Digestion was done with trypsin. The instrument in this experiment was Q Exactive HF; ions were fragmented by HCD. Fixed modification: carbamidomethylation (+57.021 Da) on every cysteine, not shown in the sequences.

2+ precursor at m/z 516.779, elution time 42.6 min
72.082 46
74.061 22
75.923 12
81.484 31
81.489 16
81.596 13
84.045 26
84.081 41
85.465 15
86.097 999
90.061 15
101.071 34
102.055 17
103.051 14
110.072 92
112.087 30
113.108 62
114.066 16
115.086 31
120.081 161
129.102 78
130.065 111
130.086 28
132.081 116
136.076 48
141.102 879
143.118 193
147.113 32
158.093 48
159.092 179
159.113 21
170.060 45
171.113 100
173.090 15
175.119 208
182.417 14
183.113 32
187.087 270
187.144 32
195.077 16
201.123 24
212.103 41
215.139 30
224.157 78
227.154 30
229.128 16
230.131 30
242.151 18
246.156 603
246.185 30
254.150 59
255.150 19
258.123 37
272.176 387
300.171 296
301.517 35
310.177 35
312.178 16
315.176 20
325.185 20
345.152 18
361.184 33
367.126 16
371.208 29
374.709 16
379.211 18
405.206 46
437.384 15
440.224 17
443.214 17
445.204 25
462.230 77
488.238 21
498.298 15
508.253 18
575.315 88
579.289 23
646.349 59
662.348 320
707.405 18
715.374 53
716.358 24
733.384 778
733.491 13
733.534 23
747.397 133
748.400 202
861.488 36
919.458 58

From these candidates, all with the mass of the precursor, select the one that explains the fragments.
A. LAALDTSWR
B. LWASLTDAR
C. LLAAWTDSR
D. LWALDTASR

B = LWASLTDAR. For the b and y ions, the match counts are 2 for A, 10 for B, 2 for C and 6 for D.

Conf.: firm
Peaks accounted for:
74.061: imm(T)
86.097: imm(L/I)
112.087: imm(R-NH3)
158.093: y1-NH3
159.092: imm(W)
175.119: y1
183.113: internal SL-H2O
187.144: internal LT-CO
201.123: internal SL
215.139: internal LT
229.128: y2-NH3
230.131: internal WA-CO
246.156: y2
258.123: internal WA
272.176: a2
300.171: b2
361.184: y3
371.208: b3
445.204: y4-NH3
462.230: y4
575.315: y5
662.348: y6
715.374: y7-H2O
716.358: y7-NH3
733.384: y7
919.458: y8